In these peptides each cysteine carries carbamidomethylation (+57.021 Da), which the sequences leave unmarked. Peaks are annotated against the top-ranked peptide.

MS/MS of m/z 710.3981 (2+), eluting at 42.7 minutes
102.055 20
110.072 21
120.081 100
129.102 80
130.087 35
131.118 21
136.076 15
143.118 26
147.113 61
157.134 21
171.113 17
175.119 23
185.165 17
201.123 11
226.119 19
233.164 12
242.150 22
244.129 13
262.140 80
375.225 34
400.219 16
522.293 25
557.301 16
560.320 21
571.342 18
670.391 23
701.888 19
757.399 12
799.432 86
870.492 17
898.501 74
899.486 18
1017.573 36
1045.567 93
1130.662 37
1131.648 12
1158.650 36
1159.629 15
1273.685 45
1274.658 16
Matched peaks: 120.081 immonium F | 1045.567 b(9)+ | 799.432 b(7)+ | 129.102 y(1)-H2O+ | 262.140 y(2)+ | 898.501 b(8)+ | 147.113 y(1)+ | 1273.685 b(11)+ | 1130.662 a(10)+ | 1158.650 b(10)+ | 1017.573 a(9)+ | 130.087 y(1)-NH3+ | 375.225 y(3)+ | 522.293 y(4)+ | 670.391 b(6)+ | 102.055 immonium E | 701.888 parent-NH3++ | 557.301 b(5)+ | 400.219 b(7)++ | 244.129 y(2)-H2O+ | 201.123 int(LS)
Rank 1: RLSEAIEVFIDK
Confidence: confident, 99%
Calculated monoisotopic mass: 1418.7769 Da; Share of listed intensity explained: 73%; Organism: Anaerostipes caccae; Order not fixed by the main ion series: R1-A5

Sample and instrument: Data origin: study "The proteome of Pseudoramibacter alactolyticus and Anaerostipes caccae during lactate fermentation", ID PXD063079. The study's record names Anaerostipes caccae and Pseudoramibacter alactolyticus. Proteomics of the chain-elongating bacteria Pseudoramibacter alactolyticus and Anaerostipes caccae grown on lactate with added acetate. For P. alactolyticus, the effect of leaving out acetate on the soluble proteome was also tested by comparing cultures grown on lactate with and without acetate. Sample conditions: material: cells; time: mid-exponential phase. Proteins were cut into peptides with trypsin. Fragmentation by HCD; spectra measured on Q Exactive.